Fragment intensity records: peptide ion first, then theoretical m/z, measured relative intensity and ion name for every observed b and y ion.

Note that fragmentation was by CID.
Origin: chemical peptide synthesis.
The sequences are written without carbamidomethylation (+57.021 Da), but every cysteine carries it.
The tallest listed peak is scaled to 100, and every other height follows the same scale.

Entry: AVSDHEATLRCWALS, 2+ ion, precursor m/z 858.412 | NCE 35
(510.231, 3%) "b5"; (540.775, 2%) "b10^2+"; (620.791, 7%) "b11^2+"; (636.281, 2%) "y5"; (639.273, 7%) "b6"; (672.330, 6%) "y11^2+"
(710.310, 5%) "b7"; (713.830, 19%) "b12^2+"; (749.349, 54%) "b13^2+"; (773.359, 5%) "y13^2+"; (792.382, 18%) "y6"; (805.891, 100%) "b14^2+"
(811.358, 3%) "b8"; (822.894, 3%) "y14^2+"; (905.466, 5%) "y7"; (924.442, 3%) "b9"; (1006.514, 9%) "y8"; (1077.551, 12%) "y9"
(1080.543, 6%) "b10"; (1206.594, 7%) "y10"; (1240.574, 2%) "b11"; (1343.652, 1%) "y11"; (1497.690, 1%) "b13"

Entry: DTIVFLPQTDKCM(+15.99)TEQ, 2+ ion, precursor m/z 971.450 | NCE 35
(330.166, 3%) "b3"; (377.167, 2%) "y3"; (429.234, 6%) "b4"; (576.303, 12%) "b5"; (627.260, 7%) "y10^2+"; (683.802, 2%) "y11^2+"
(684.233, 4%) "y5"; (689.387, 28%) "b6"; (709.853, 1%) "b12^2+"; (757.337, 6%) "y12^2+"; (783.371, 2%) "b13^2+"; (806.871, 10%) "y13^2+"
(812.328, 6%) "y6"; (833.894, 4%) "b14^2+"; (863.413, 3%) "y14^2+"; (898.416, 27%) "b15^2+"; (913.937, 6%) "y15^2+"; (914.498, 4%) "b8"
(927.355, 8%) "y7"; (1015.546, 3%) "b9"; (1028.402, 5%) "y8"; (1130.573, 1%) "b10"; (1156.461, 1%) "y9"; (1253.514, 100%) "y10"
(1258.668, 3%) "b11"; (1366.598, 17%) "y11"; (1418.698, 5%) "b12"; (1513.666, 9%) "y12"; (1565.734, 7%) "b13"; (1612.734, 1%) "y13"
(1666.781, 7%) "b14"; (1795.824, 3%) "b15"

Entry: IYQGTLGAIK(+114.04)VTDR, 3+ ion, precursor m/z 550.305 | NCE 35
(175.119, 5%) "y1"; (277.155, 27%) "b2"; (290.146, 4%) "y2"; (391.194, 12%) "y3"; (405.213, 12%) "b3"; (423.246, 8%) "y6^2+"
(458.764, 12%) "y7^2+"; (462.235, 2%) "b4"; (487.275, 9%) "y8^2+"; (490.262, 17%) "y4"; (543.817, 15%) "y9^2+"; (563.282, 2%) "b5"
(580.327, 4%) "b10^2+"; (594.341, 3%) "y10^2+"; (622.852, 86%) "y11^2+"; (629.861, 5%) "b11^2+"; (676.366, 3%) "b6"; (680.385, 9%) "b12^2+"
(686.881, 100%) "y12^2+"; (732.400, 12%) "y5"; (733.388, 5%) "b7"; (737.899, 14%) "b13^2+"; (768.412, 45%) "y13^2+"; (804.425, 5%) "b8"
(845.484, 4%) "y6"; (916.521, 1%) "y7"; (917.509, 3%) "b9"; (973.543, 2%) "y8"; (1086.627, 1%) "y9"

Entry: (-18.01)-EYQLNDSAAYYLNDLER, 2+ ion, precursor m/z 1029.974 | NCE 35
(403.161, 11%) "b3"; (417.246, 4%) "y3"; (516.245, 6%) "b4"; (532.273, 7%) "y4"; (543.267, 2%) "y8^2+"; (630.288, 5%) "b5"
(646.315, 27%) "y5"; (657.820, 2%) "y11^2+"; (715.333, 1%) "y12^2+"; (745.315, 17%) "b6"; (759.400, 38%) "y6"; (828.897, 8%) "y14^2+"
(832.347, 9%) "b7"; (892.926, 9%) "y15^2+"; (903.384, 11%) "b8"; (922.463, 100%) "y7"; (974.421, 56%) "b9"; (1085.526, 45%) "y8"
(1137.485, 48%) "b10"; (1156.563, 32%) "y9"; (1227.600, 9%) "y10"; (1300.548, 21%) "b11"; (1314.632, 9%) "y11"; (1413.632, 13%) "b12"
(1429.659, 6%) "y12"; (1527.675, 3%) "b13"; (1543.702, 6%) "y13"; (1755.786, 2%) "b15"; (1884.829, 3%) "b16"

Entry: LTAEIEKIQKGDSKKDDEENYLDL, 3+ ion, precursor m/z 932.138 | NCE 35
(415.219, 7%) "b4"; (663.867, 29%) "b12^2+"; (707.383, 7%) "b13^2+"; (734.844, 21%) "y12^2+"; (771.430, 21%) "b14^2+"; (820.868, 7%) "y14^2+"
(835.478, 57%) "b15^2+"; (884.915, 7%) "y15^2+"; (892.991, 36%) "b16^2+"; (895.404, 14%) "y7"; (898.524, 21%) "b8"; (950.505, 64%) "b17^2+"
(1005.487, 21%) "y17^2+"; (1015.026, 29%) "b18^2+"; (1026.583, 14%) "b9"; (1069.534, 29%) "y18^2+"; (1079.547, 50%) "b19^2+"; (1125.458, 21%) "y9"
(1134.056, 36%) "y19^2+"; (1136.569, 57%) "b20^2+"; (1154.678, 14%) "b10"; (1190.598, 29%) "y20^2+"; (1218.100, 100%) "b21^2+"; (1253.553, 7%) "y10"
(1255.119, 14%) "y21^2+"; (1274.642, 64%) "b22^2+"; (1290.637, 50%) "y22^2+"; (1326.726, 21%) "b12"; (1332.156, 14%) "b23^2+"; (1341.161, 7%) "y23^2+"
(1468.680, 14%) "y12"

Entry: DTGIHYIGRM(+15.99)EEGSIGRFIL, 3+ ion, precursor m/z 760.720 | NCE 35
(274.103, 4%) "b3"; (387.187, 6%) "b4"; (496.282, 6%) "y9^2+"; (507.262, 6%) "b9^2+"; (524.246, 16%) "b5"; (548.355, 4%) "y4"
(580.779, 4%) "b10^2+"; (605.377, 20%) "y5"; (634.321, 4%) "y11^2+"; (645.301, 12%) "b11^2+"; (687.310, 22%) "b6"; (709.822, 14%) "b12^2+"
(718.461, 14%) "y6"; (738.333, 14%) "b13^2+"; (740.882, 70%) "y13^2+"; (781.849, 6%) "b14^2+"; (797.424, 56%) "y14^2+"; (800.394, 14%) "b7"
(805.493, 6%) "y7"; (838.391, 10%) "b15^2+"; (857.415, 4%) "b8"; (862.515, 32%) "y8"; (866.902, 6%) "b16^2+"; (878.956, 100%) "y15^2+"
(944.952, 4%) "b17^2+"; (947.486, 98%) "y16^2+"; (991.557, 12%) "y9"; (1004.028, 8%) "y17^2+"; (1018.486, 14%) "b18^2+"; (1032.538, 18%) "y18^2+"
(1075.028, 16%) "b19^2+"; (1120.600, 2%) "y10"; (1160.552, 2%) "b10"; (1267.635, 2%) "y11"

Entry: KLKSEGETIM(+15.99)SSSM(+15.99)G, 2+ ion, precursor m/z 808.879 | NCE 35
(242.186, 2%) "b2"; (310.107, 16%) "y3"; (370.281, 17%) "b3"; (397.139, 10%) "y4"; (457.313, 4%) "b4"; (484.171, 23%) "y5"
(493.779, 2%) "b9^2+"; (567.297, 22%) "b10^2+"; (586.356, 27%) "b5"; (631.206, 46%) "y6"; (643.377, 15%) "b6"; (654.329, 14%) "b12^2+"
(688.289, 16%) "y13^2+"; (697.845, 13%) "b13^2+"; (744.290, 97%) "y7"; (771.363, 55%) "b14^2+"; (772.420, 91%) "b7"; (845.338, 22%) "y8"
(873.468, 34%) "b8"; (974.381, 3%) "y9"; (986.552, 100%) "b9"; (1031.402, 23%) "y10"; (1133.587, 55%) "b10"; (1160.445, 4%) "y11"
(1220.619, 14%) "b11"; (1247.477, 22%) "y12"; (1307.651, 21%) "b12"; (1375.572, 9%) "y13"; (1394.683, 14%) "b13"; (1488.656, 9%) "y14"

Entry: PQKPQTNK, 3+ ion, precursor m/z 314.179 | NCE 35
(147.113, 42%) "y1"; (226.119, 47%) "b2"; (261.156, 6%) "y2"; (294.161, 19%) "y5^2+"; (340.690, 17%) "b6^2+"; (354.214, 11%) "b3"
(358.208, 86%) "y6^2+"; (362.203, 25%) "y3"; (397.711, 100%) "b7^2+"; (422.238, 58%) "y7^2+"; (579.325, 6%) "b5"; (587.315, 44%) "y5"

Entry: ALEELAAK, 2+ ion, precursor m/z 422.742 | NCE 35
(147.113, 2%) "y1"; (185.128, 29%) "b2"; (218.150, 4%) "y2"; (289.187, 4%) "y3"; (314.171, 4%) "b3"; (330.682, 2%) "y6^2+"
(387.224, 7%) "y7^2+"; (402.271, 4%) "y4"; (443.214, 2%) "b4"; (531.314, 14%) "y5"; (556.298, 2%) "b5"; (627.335, 4%) "b6"
(660.356, 100%) "y6"; (698.372, 3%) "b7"; (773.440, 1%) "y7"

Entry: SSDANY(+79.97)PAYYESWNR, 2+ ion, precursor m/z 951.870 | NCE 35
(289.162, 2%) "y2"; (475.241, 3%) "y3"; (544.743, 1%) "y8^2+"; (562.273, 15%) "y4"; (691.316, 14%) "y5"; (718.208, 26%) "b6"
(771.806, 8%) "y11^2+"; (807.325, 8%) "y12^2+"; (815.261, 1%) "b7"; (854.379, 34%) "y6"; (886.298, 8%) "b8"; (908.354, 12%) "y14^2+"
(1017.442, 9%) "y7"; (1049.361, 16%) "b9"; (1088.480, 3%) "y8"; (1185.532, 100%) "y9"; (1212.425, 7%) "b10"; (1341.467, 6%) "b11"
(1428.499, 9%) "b12"; (1542.605, 4%) "y11"; (1614.578, 2%) "b13"

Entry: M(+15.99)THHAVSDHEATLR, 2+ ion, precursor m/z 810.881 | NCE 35
(386.149, 8%) "b3"; (389.251, 3%) "y3"; (460.288, 18%) "y4"; (523.208, 12%) "b4"; (549.781, 3%) "y10^2+"; (589.330, 7%) "y5"
(594.245, 24%) "b5"; (618.310, 28%) "y11^2+"; (686.839, 70%) "y12^2+"; (693.314, 23%) "b6"; (723.825, 2%) "b13^2+"; (726.389, 100%) "y6"
(737.363, 8%) "y13^2+"; (780.346, 18%) "b7"; (841.416, 12%) "y7"; (895.373, 57%) "b8"; (928.448, 65%) "y8"; (1027.517, 52%) "y9"
(1032.432, 5%) "b9"; (1098.554, 90%) "y10"; (1161.474, 12%) "b10"; (1232.511, 6%) "b11"; (1235.613, 58%) "y11"; (1446.643, 6%) "b13"